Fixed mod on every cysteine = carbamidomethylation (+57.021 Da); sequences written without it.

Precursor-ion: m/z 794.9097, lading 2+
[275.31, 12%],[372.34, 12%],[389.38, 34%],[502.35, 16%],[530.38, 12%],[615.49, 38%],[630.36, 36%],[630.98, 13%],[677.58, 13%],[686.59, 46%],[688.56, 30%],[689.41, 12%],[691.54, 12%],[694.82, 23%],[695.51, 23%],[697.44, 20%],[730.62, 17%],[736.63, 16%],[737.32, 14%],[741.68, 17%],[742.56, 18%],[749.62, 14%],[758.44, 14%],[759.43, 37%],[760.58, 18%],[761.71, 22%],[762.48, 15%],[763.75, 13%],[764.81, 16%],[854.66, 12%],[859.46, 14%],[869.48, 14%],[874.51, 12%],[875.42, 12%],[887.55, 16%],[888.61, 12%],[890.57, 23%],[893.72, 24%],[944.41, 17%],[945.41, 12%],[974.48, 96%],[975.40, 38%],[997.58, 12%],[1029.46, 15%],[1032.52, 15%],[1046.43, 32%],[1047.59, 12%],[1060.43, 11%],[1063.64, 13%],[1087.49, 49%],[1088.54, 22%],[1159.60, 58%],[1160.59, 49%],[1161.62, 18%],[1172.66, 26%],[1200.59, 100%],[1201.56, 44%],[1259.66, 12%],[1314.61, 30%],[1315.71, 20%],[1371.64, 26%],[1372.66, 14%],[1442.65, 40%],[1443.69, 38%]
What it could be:
  SLENVCRDLINGAK - confident, 98%
Modified residues: only the fixed ones
Elemental formula: C65H113N21O23S
Theoretical neutral mass: 1587.8039 Da
Matched intensity: 53%
Cleavages seen: 10 of 13
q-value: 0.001
Protein match: Small ribosomal subunit protein uS10 (RpS20, P55828)
Species: Drosophila melanogaster
Measured neutral mass: 1587.805 Da
Stretches of unproven order: S1-L2, N4-V5, C6-R7
Peak labels:
| m/z | ion |
|---|---|
| 1200.59 | b10 |
| 974.48 | b8 |
| 1087.49 | b9 |
| 686.59 | b12^2+ |
| 1201.56 | b10 M+1 |
| 1442.65 | b13 |
| 1443.69 | b13 M+1 |
| 975.40 | b8 M+1 |
| 615.49 | y6 |
| 630.36 | y11^2+ |
| 389.38 | y4 |
| 1046.43 | y9 |
| 1314.61 | b11 |
| 1371.64 | b12 |
| 694.82 | y12^2+ |
| 1088.54 | b9 M+1 |
| 1315.71 | b11 M+1 |
| 502.35 | y5 |
| 1029.46 | y9-NH3 |
| 869.48 | y8-NH3 |
| 1372.66 | b12 M+1 |
| 859.46 | b7 |
| 1047.59 | y9 M+1 |
| 1259.66 | y11 |

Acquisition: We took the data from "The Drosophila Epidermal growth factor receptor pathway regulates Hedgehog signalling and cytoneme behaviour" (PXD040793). Taxon: Drosophila melanogaster. Larvae expressing UAS-Ihog-RFP or UAS-RFP (act-Gal4, Gal80ts, 18 h); RFP-Trap agarose immunoprecipitation; single SDS-PAGE gel slice, in-gel trypsin digestion; nanoLC C18 150 min gradient; LTQ-Orbitrap Velos DDA top20 CID. Sample details: material: whole larvae; genotype: act-Gal4, Gal80ts > UAS-Ihog-RFP; treatment: RFP-Trap pull-down of Ihog-RFP; time: 18 h transgene expression; extract: RFP-Trap immunoprecipitate. The sample was digested using trypsin. Measured on LTQ Orbitrap Velos (CID). Fragment m/z values are accurate only to about 0.5.